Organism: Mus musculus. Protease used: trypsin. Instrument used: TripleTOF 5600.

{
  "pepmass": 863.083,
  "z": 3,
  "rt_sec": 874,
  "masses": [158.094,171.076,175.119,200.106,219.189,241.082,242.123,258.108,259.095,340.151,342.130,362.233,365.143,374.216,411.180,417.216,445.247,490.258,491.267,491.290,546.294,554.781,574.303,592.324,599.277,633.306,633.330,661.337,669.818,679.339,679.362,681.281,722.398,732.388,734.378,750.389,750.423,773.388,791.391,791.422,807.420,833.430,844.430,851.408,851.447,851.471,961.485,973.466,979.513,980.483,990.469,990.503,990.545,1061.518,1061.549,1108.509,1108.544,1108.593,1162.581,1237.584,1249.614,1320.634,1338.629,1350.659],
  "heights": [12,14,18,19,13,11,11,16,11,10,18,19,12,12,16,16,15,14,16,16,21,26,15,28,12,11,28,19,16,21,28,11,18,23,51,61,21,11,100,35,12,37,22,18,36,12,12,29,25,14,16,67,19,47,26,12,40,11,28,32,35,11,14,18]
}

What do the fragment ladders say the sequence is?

Precursor neutral mass is 2586.227 Da (m/z 863.083, charge state 3+).

y series read C-terminus first; origin at water plus a proton (19.018):
y1 175.119: +156.101 = R
y3 374.216: +199.097 = a gap that may be A + Q (this step gives no order)
y4 445.247: +71.031 = A
y5 546.294: +101.047 = T
y6 633.330: +87.036 = S
y7 734.378: +101.048 = T
y8 791.391: +57.013 = G
y10 990.503: +199.112 = a gap that may be A + Q (this step gives no order)
y12 1162.581: +172.078 = a gap that may be A + T (this step gives no order)
y13 1249.614: +87.033 = S
y14 1350.659: +101.045 = T
The gap from the last y ion to the whole peptide (MH+) is 1236.58, which corresponds to a gap (residues unknown)

b-ion ladder, read starting at the N-terminus, from a single proton (1.007):
b1 362.233: +361.226 = G with the terminal +304.21
b2 491.267: +129.034 = E
b3 592.324: +101.057 = T
b4 679.362: +87.038 = S
b5 750.389: +71.027 = A
b6 851.447: +101.058 = T
b7 979.513: +128.066 = Q
b8 1108.544: +129.031 = E
b9 1237.584: +129.040 = E
b10 1338.629: +101.045 = T

From these steps alone: (+304.21)-GETSATQEETS[172.078 Da][199.112 Da]GTSTA[199.097 Da]R.

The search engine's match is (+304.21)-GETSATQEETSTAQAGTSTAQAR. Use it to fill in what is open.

172.078 = TA (calculated 172.085)
199.112 = QA (calculated 199.096)
199.097 = QA (calculated 199.096)
Calculated mass 2586.231 Da; observed 2586.227 Da.

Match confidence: confident, 99%
Marked peaks:
- 158.094: y1-NH3
- 175.119: y1
- 241.082: int EE-H2O
- 258.108: int QE
- 259.095: int EE
- 362.233: b1
- 374.216: y3
- 445.247: y4
- 491.267: b2
- 546.294: y5
- 574.303: b3-H2O
- 592.324: b3
- 633.330: y6
- 661.337: b4-H2O
- 679.362: b4
- 722.398: a5
- 732.388: b5-H2O
- 734.378: y7
- 750.389: b5
- 773.388: y8-H2O
- 791.391: y8
- 833.430: b6-H2O
- 844.430: y9-H2O
- 851.447: b6
- 961.485: b7-H2O
- 973.466: y10-NH3
- 979.513: b7
- 990.503: y10
- 1061.518: y11
- 1108.544: b8
- 1162.581: y12
- 1237.584: b9
- 1249.614: y13
- 1320.634: b10-H2O
- 1338.629: b10
- 1350.659: y14